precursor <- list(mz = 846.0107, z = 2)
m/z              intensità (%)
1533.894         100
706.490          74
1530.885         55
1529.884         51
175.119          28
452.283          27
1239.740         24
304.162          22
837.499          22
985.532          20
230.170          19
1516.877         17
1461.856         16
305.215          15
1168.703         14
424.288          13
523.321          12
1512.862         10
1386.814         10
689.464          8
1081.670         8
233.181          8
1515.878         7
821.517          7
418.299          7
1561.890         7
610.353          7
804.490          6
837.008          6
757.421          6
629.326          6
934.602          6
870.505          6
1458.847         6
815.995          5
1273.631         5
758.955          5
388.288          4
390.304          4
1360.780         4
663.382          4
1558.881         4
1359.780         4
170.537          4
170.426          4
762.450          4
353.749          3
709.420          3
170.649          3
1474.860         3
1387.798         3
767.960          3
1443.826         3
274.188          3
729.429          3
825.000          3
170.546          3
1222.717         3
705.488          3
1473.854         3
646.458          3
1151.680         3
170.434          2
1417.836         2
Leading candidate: [+304.2071]-FASFIDK[+304.2071]VR
Confidence in the match: almost certain, 99%
Alternative assignments: none found
Calculated monoisotopic mass: 1690.0063 Da
Precursor mass error: +0.3 ppm
Cleavages seen: 8 of 8
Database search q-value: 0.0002
Order not fixed by the main ion series: none
Marked peaks: {"y1": 175.12, "y2": 274.19, "tag ion": 305.22, "a1": 424.29, "b1": 452.28, "b2": 523.32, "b3": 610.35, "y3-NH3": 689.46, "y3": 706.49, "b7^2": 709.42, "a4": 729.43, "b4": 757.42, "b8^2": 758.96, "y4-NH3": 804.49, "y4": 821.52, "precursor-H2O^2": 837.01, "precursor-NH3^2": 837.50, "b5": 870.51, "y5": 934.60, "b6": 985.53, "y6": 1081.67, "y7-NH3": 1151.68, "y7": 1168.70, "y8-NH3": 1222.72, "y8": 1239.74, "b7": 1417.84}

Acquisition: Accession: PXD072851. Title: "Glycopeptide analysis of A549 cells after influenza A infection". The sample: organism: Homo sapiens; influenza A virus; strain: A549; material: cells; fraction: F14. The proteins were cleaved with trypsin. The fragmentation method was HCD.